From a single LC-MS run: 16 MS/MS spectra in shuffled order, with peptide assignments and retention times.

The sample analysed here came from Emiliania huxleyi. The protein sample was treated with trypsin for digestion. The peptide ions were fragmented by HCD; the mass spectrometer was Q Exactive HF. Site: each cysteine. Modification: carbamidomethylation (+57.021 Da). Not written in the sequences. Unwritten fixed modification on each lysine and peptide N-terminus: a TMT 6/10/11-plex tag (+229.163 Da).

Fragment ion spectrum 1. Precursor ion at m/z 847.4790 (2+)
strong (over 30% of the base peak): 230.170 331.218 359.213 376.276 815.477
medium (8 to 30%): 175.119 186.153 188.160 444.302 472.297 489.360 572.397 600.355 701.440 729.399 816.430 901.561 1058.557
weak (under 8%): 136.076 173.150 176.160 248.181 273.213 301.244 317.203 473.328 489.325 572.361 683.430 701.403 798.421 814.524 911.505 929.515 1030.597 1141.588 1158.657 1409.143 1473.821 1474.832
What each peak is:
376.276	y(1) +K
489.360	y(2) +L
359.213	b(1) +E
472.297	b(2) +L
600.355	b(3) +Q
729.399	b(4) +E
816.430	b(5) +S
929.515	b(6) +I
1058.557	b(7) +E
572.397	y(3)-CH4SO
701.440	y(4)-CH4SO
814.524	y(5)-CH4SO
901.561	y(6)-CH4SO
1030.597	y(7)-CH4SO
1158.657	y(8)-CH4SO
798.421	b(5)-H2O
911.505	b(6)-H2O
1141.588	b(8)-CH4SO
331.218	a(1)
444.302	a(2)
572.361	a(3)
701.403	a(4)
815.477	precursor-CH4SO²⁺
230.170	tag ion
Matches:
1. ELQESIEM(ox)LK 99%
Elution time: 157.8 minutes

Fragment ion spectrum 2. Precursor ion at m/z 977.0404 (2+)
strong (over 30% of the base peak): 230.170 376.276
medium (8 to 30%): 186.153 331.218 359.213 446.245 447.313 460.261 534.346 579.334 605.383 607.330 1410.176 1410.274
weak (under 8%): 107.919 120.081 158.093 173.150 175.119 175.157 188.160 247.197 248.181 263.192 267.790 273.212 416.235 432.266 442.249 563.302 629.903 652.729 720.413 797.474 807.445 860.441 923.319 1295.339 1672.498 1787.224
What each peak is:
376.276	y(1) +K
447.313	y(2) +A
534.346	y(3) +S
605.383	y(4) +A
359.213	b(1) +E
460.261	b(2) +T
607.330	b(3) +F
720.413	b(4) +I
807.445	b(5) +S
442.249	b(2)-H2O
331.218	a(1)
432.266	a(2)
579.334	a(3)
120.081	immonium F
230.170	tag ion
Matches:
1. ETFISNNLAEASAK 99%
Elution time: 147.2 minutes

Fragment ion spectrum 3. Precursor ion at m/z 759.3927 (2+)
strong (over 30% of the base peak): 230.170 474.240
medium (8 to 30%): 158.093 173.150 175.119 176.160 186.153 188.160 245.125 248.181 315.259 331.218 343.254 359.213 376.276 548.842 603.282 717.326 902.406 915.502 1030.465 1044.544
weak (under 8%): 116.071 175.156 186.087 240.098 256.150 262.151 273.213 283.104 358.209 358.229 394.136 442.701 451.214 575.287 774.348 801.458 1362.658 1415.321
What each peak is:
175.119	y(1) +R
262.151	y(2) +S
801.458	y(7)
915.502	y(8) +N
1044.544	y(9) +E
359.213	b(1) +E
474.240	b(2) +D
603.282	b(3) +E
717.326	b(4) +N
774.348	b(5) +G
902.406	b(6) +Q
1030.465	b(7) +Q
158.093	y(1)-NH3
245.125	y(2)-NH3
358.209	y(3)-NH3
331.218	a(1)
575.287	a(3)
186.087	GQ internal
230.170	tag ion
Matches:
1. EDENGQQLLSR 99%
Elution time: 51.2 minutes

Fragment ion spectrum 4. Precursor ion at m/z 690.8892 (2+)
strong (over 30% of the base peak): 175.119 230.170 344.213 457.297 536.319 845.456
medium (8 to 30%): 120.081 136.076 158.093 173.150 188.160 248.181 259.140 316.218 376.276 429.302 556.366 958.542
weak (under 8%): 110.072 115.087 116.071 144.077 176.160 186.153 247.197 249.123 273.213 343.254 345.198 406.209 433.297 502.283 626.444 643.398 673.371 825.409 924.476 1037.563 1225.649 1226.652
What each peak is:
175.119	y(1) +R
536.319	y(4) +LFT
825.409	y(7) +SSD
924.476	y(8) +V
1037.563	y(9) +L
344.213	b(1) +N
457.297	b(2) +L
556.366	b(3) +V
643.398	b(4) +S
845.456	b(6) +SD
958.542	b(7) +L
158.093	y(1)-NH3
259.140	y(2)-NH3
406.209	y(3)-NH3
316.218	a(1)
429.302	a(2)
249.123	FT internal
120.081	immonium F
230.170	tag ion
Matches:
1. NLVSSDLFTR 99%
Elution time: 147.6 minutes

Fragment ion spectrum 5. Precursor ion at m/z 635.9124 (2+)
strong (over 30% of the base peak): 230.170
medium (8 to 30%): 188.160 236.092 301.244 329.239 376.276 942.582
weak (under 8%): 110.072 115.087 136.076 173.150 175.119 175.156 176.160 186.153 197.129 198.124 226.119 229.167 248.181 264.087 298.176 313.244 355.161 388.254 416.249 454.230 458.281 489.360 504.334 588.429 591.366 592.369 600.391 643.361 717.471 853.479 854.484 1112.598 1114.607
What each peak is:
376.276	y(1) +K
489.360	y(2) +I
588.429	y(3) +V
717.471	y(4) +E
942.582	y(6) +PQ
329.239	b(1) +V
301.244	a(1)
355.161	PQE internal
454.230	PQEV internal
230.170	tag ion
Matches:
1. VPQEVIK 98%
Elution time: 97.8 minutes

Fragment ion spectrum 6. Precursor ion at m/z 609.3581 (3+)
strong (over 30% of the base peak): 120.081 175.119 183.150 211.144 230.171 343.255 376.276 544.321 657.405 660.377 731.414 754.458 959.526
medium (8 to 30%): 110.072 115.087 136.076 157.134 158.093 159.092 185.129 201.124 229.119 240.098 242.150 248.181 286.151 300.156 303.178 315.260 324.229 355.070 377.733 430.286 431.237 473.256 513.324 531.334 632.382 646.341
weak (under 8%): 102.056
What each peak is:
175.119	y(1) +R
303.178	y(2) +Q
431.237	y(3) +Q
544.321	y(4) +L
657.405	y(5) +L
754.458	y(6) +P
377.733	y(6)²⁺
343.255	b(1) +L
430.286	b(2) +S
531.334	b(3) +T
660.377	b(4) +E
731.414	b(5) +A
959.526	b(7) +LD
158.093	y(1)-NH3
286.151	y(2)-NH3
513.324	b(3)-H2O
315.260	a(1)
632.382	a(4)
157.134	AL-CO internal
183.150	IP-CO internal
185.129	AL internal
201.124	LD-CO internal
211.144	IP internal
229.119	LD internal
242.150	LQ internal
300.156	ALD internal
324.229	IPL internal
102.056	immonium E
230.171	tag ion
Matches:
1. LSTEALDIPLLQQR 99%
Elution time: 211.2 minutes

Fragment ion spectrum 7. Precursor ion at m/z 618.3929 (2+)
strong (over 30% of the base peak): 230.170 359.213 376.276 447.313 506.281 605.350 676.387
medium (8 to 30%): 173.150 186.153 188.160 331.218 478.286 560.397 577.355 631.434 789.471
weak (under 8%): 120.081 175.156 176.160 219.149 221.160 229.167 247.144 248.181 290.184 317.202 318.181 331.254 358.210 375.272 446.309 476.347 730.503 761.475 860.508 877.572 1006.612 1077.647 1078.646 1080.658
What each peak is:
376.276	y(1) +K
447.313	y(2) +A
560.397	y(3) +L
631.434	y(4) +A
730.503	y(5) +V
877.572	y(6) +F
359.213	b(1) +E
506.281	b(2) +F
605.350	b(3) +V
676.387	b(4) +A
789.471	b(5) +L
860.508	b(6) +A
331.218	a(1)
478.286	a(2)
577.355	a(3)
761.475	a(5)
219.149	FV-CO internal
247.144	FV internal
318.181	FVA internal
120.081	immonium F
230.170	tag ion
Matches:
1. EFVALAK 99%
Elution time: 132.9 minutes

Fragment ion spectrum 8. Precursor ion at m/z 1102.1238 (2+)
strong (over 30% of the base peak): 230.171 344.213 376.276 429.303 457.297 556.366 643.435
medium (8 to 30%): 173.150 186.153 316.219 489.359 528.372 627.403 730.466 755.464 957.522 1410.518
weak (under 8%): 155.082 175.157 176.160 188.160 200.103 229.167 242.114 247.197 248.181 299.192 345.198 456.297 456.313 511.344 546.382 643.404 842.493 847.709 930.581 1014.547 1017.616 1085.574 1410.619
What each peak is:
376.276	y(1) +K
489.359	y(2) +L
546.382	y(3) +G
643.435	y(4) +P
730.466	y(5) +S
930.581	y(7) +SI
1017.616	y(8) +S
344.213	b(1) +N
457.297	b(2) +L
556.366	b(3) +V
627.403	b(4) +A
755.464	b(5) +Q
842.493	b(6) +S
957.522	b(7) +D
1014.547	b(8) +G
1085.574	b(9) +A
316.219	a(1)
429.303	a(2)
528.372	a(3)
155.082	PG internal
200.103	AQ internal
242.114	SPG internal
230.171	tag ion
Matches:
1. NLVAQSDGATSSISPGLK 99%
Elution time: 139.6 minutes

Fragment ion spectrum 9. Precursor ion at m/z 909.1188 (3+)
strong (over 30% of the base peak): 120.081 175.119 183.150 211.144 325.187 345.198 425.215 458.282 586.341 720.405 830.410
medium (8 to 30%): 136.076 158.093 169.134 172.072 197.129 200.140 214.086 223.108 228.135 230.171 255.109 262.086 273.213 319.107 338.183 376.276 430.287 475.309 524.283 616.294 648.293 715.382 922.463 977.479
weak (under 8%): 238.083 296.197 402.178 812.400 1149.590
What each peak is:
175.119	y(1) +R
338.183	y(2) +Y
425.215	y(3) +S
524.283	y(4) +V
720.405	y(6) +PV
922.463	y(8) +SD
1149.590	y(10) +NI
345.198	b(1) +D
458.282	b(2) +L
586.341	b(3) +Q
715.382	b(4) +E
830.410	b(5) +D
977.479	b(6) +F
158.093	y(1)-NH3
812.400	b(5)-H2O
430.287	a(2)
169.134	PV-CO internal
172.072	NG internal
183.150	PI-CO internal
197.129	PV internal
200.140	IN-CO internal
211.144	PI internal
228.135	IN internal
262.086	M(ox)N internal
296.197	PVV internal
319.107	M(ox)NG internal
325.187	PIN internal
120.081	immonium F
136.076	immonium Y
230.171	tag ion
Matches:
1. DLQEDFM(ox)NGAPINISDPVVSYR 99%
Elution time: 198.4 minutes

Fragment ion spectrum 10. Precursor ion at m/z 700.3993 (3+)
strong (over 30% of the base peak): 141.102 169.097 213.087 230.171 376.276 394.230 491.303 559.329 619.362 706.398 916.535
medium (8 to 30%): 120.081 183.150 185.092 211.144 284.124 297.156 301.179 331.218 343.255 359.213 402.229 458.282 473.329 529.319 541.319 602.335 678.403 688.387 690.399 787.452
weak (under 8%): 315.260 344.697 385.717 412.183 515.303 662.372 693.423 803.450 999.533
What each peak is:
376.276	y(1) +K
491.303	y(2) +D
619.362	y(3) +Q
690.399	y(4) +A
787.452	y(5) +P
394.230	y(5)²⁺
999.533	y(7) +PD
359.213	b(1) +E
458.282	b(2) +V
559.329	b(3) +T
706.398	b(4) +F
803.450	b(5) +P
916.535	b(6) +I
602.335	y(3)-NH3
301.179	y(3)-H2O²⁺
385.717	y(5)-NH3²⁺
541.319	b(3)-H2O
688.387	b(4)-H2O
331.218	a(1)
678.403	a(4)
141.102	AP-CO internal
169.097	AP internal
183.150	PI-CO internal
185.092	PD-CO internal
211.144	PI internal
213.087	PD internal
284.124	APD internal
297.156	PAQ internal
412.183	DPAQ internal
120.081	immonium F
230.171	tag ion
Matches:
1. EVTFPILAPDPAQDK 99%
Elution time: 196.3 minutes

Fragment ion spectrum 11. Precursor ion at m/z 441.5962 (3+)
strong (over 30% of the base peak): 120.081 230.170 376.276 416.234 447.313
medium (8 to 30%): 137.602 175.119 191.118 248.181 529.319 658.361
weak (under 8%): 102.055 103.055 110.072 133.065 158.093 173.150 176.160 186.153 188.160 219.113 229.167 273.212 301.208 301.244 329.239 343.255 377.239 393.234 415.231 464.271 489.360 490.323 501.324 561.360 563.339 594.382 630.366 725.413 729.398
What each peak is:
376.276	y(1) +K
447.313	y(2) +A
594.382	y(3) +F
301.208	b(1) +A
416.234	b(2) +D
529.319	b(3) +L
658.361	b(4) +E
729.398	b(5) +A
273.212	a(1)
501.324	a(3)
630.366	a(4)
191.118	AF-CO internal
219.113	AF internal
102.055	immonium E
120.081	immonium F
230.170	tag ion
Matches:
1. ADLEAFAK 99%
Elution time: 135.2 minutes

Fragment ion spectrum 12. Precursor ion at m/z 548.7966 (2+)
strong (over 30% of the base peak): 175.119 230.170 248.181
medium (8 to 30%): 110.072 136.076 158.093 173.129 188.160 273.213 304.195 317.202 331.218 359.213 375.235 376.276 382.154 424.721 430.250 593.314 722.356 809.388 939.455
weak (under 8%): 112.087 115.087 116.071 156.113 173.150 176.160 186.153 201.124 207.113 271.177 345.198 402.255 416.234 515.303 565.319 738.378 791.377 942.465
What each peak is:
175.119	y(1) +R
375.235	y(3) +SL
738.378	y(6) +AYE
359.213	b(1) +E
430.250	b(2) +A
593.314	b(3) +Y
722.356	b(4) +E
809.388	b(5) +S
158.093	y(1)-NH3
271.177	y(2)-NH3
791.377	b(5)-H2O
331.218	a(1)
402.255	a(2)
565.319	a(3)
173.129	SL-CO internal
201.124	SL internal
112.087	immonium R-NH3
136.076	immonium Y
230.170	tag ion
Matches:
1. EAYESLR 99%
Elution time: 40.3 minutes

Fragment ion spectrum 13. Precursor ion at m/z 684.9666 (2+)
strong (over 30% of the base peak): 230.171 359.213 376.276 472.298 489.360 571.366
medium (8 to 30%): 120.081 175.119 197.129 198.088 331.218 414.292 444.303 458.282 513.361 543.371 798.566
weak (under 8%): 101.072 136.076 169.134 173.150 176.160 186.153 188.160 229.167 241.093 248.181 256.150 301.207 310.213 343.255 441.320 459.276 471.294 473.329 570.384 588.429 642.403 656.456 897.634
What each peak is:
376.276	y(1) +K
489.360	y(2) +L
588.429	y(3) +V
798.566	y(5) +LP
897.634	y(6) +V
359.213	b(1) +E
472.298	b(2) +L
571.366	b(3) +V
331.218	a(1)
444.303	a(2)
543.371	a(3)
169.134	PV-CO internal
197.129	PV internal
310.213	VLP internal
230.171	tag ion
Matches:
1. ELVLPVLK 99%
Elution time: 193.6 minutes

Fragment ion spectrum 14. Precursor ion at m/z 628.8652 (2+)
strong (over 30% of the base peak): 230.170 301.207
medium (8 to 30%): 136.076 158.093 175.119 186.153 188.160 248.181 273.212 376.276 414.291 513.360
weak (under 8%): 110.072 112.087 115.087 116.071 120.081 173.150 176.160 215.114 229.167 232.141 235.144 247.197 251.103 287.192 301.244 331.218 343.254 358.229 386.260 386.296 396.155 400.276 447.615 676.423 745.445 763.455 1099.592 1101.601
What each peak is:
175.119	y(1) +R
232.141	y(2) +G
301.207	b(1) +A
414.291	b(2) +L
513.360	b(3) +V
676.423	b(4) +Y
763.455	b(5) +S
158.093	y(1)-NH3
215.114	y(2)-NH3
745.445	b(5)-H2O
273.212	a(1)
386.296	a(2)
251.103	YS internal
112.087	immonium R-NH3
136.076	immonium Y
230.170	tag ion
Matches:
1. ALVYSYVGR 99%
Elution time: 112.9 minutes

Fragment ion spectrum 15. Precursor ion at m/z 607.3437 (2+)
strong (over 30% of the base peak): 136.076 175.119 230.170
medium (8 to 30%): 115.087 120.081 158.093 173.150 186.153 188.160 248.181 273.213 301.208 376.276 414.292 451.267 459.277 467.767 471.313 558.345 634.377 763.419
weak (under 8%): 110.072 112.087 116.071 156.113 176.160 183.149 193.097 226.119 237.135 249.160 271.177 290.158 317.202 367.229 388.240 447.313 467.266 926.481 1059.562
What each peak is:
175.119	y(1) +R
451.267	y(3) +YI
301.208	b(1) +A
414.292	b(2) +I
471.313	b(3) +G
634.377	b(4) +Y
763.419	b(5) +E
926.481	b(6) +Y
158.093	y(1)-NH3
271.177	y(2)-NH3
273.213	a(1)
112.087	immonium R-NH3
136.076	immonium Y
230.170	tag ion
Matches:
1. AIGYEYIR 99%
Elution time: 102.0 minutes

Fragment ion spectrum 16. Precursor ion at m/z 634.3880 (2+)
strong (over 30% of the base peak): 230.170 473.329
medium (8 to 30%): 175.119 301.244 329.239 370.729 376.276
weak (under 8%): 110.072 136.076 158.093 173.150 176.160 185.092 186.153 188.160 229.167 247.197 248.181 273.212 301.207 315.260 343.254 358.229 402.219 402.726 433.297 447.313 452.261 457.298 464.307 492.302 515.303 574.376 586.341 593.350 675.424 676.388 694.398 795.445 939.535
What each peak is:
376.276	y(1) +K
473.329	y(2) +P
574.376	y(3) +T
675.424	y(4) +T
939.535	y(6) +YT
329.239	b(1) +V
492.302	b(2) +Y
593.350	b(3) +T
694.398	b(4) +T
795.445	b(5) +T
676.388	b(4)-H2O
301.244	a(1)
464.307	a(2)
136.076	immonium Y
230.170	tag ion
Matches:
1. VYTTTPK 99%
Elution time: 53.8 minutes